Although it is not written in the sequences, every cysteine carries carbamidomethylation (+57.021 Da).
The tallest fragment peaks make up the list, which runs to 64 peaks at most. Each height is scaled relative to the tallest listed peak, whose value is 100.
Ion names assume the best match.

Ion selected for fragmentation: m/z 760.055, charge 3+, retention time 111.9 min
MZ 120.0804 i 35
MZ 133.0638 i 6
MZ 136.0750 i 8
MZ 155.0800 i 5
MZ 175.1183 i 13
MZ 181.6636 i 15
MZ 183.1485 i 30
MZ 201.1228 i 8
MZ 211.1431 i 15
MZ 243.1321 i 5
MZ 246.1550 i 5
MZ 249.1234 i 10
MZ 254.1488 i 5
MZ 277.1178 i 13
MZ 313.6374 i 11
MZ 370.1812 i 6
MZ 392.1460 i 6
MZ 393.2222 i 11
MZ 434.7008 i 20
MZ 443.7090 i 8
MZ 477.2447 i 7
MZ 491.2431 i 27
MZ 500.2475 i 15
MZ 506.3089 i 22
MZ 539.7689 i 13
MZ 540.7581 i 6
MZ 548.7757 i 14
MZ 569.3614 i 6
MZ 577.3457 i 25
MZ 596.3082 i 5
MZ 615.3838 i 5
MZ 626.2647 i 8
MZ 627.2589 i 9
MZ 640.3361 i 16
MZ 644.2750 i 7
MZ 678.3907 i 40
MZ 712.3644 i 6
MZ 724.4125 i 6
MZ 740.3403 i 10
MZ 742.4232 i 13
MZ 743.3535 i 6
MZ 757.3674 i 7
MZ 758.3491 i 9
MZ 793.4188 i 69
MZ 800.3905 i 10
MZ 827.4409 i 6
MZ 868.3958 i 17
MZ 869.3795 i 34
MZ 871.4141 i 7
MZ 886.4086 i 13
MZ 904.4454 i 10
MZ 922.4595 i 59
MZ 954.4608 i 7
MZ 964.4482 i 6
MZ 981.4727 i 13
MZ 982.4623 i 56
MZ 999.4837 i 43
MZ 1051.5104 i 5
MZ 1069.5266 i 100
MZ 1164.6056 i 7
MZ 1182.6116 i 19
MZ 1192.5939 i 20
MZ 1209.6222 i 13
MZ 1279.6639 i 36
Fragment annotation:
- 175.1183: y1
- 246.1550: y2
- 393.2222: y3
- 506.3089: y4
- 577.3457: y5
- 678.3907: y6
- 793.4188: y7
- 922.4595: y8
- 1069.5266: y9
- 1182.6116: y10
- 1279.6639: y11
- 640.3361: y11(2+)
- 644.2750: b6
- 757.3674: b7
- 886.4086: b8
- 443.7090: b8(2+)
- 999.4837: b9
- 500.2475: b9(2+)
- 548.7757: b10(2+)
- 1209.6222: b11
- 904.4454: y8-H2O
- 1051.5104: y9-H2O
- 1164.6056: y10-H2O
- 626.2647: b6-H2O
- 313.6374: b6-H2O(2+)
- 740.3403: b7-NH3
- 370.1812: b7-H2O(2+)
- 868.3958: b8-H2O
- 869.3795: b8-NH3
- 434.7008: b8-H2O(2+)
- 981.4727: b9-H2O
- 982.4623: b9-NH3
- 491.2431: b9-H2O(2+)
- 539.7689: b10-H2O(2+)
- 1192.5939: b11-NH3
- 596.3082: b11-H2O(2+)
- 183.1485: LP-CO internal
- 211.1431: LP internal
- 243.1321: IE internal
- 249.1234: FE-CO internal
- 277.1178: FE internal
- 392.1460: FED internal
- 120.0804: Imm-F
- 136.0750: Imm-Y
Proposed peptide: QAGYSHIELPIFEDTALFAR
ID confidence: confident, 99%
Matched intensity: 86%; Backbone bonds with an ion: 14 of 19; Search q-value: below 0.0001

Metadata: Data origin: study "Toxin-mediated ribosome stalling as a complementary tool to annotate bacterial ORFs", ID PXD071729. Sample organism: Mycobacterium tuberculosis H37Rv. Protein digestion was performed with trypsin. Which instrument? Orbitrap Eclipse.